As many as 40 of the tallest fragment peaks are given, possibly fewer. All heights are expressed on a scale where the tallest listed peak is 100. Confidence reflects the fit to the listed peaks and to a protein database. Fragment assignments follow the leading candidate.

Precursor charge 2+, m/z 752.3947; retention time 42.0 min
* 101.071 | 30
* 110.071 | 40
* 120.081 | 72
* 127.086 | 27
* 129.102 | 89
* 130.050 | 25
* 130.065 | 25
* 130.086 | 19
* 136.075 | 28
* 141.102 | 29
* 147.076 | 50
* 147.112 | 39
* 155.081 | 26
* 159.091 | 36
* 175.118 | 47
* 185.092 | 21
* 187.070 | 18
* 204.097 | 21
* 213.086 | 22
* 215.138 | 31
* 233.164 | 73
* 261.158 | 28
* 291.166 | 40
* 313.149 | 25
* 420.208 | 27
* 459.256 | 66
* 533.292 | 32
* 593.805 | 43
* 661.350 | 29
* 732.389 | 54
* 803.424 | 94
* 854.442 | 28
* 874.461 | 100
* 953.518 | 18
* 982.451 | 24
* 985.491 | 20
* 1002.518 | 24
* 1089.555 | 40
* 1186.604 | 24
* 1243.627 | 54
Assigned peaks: y1 +K (147.11), y3 +GS (291.17), y4 +E (420.21), y5 +L (533.29), y6 +Q (661.35), y7 +A (732.39), y8 +A (803.42), y9 +A (874.46), y10 +Q (1002.52), y11 +S (1089.56), y12 +P (1186.60), y12++ (593.81), y13 +G (1243.63), b2 +IF (261.16), y1-H2O (129.10), y1-NH3 (130.09), y10-NH3 (985.49), a2 (233.16), internal-GP-CO (127.09), internal-GP (155.08), internal-PS (185.09), internal-EG (187.07), internal-PSQ (313.15), immonium Q (101.07), immonium F (120.08)
Rank 1: IFGPSQAAAQLEGSK
Estimated probability: 99%
Alternatives: -
Mass error: +1.3 ppm
Matched intensity: 68%
Backbone bonds with an ion: 12 of 14

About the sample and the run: The proteins were cleaved with trypsin. Mass spectrometer: Q Exactive HF.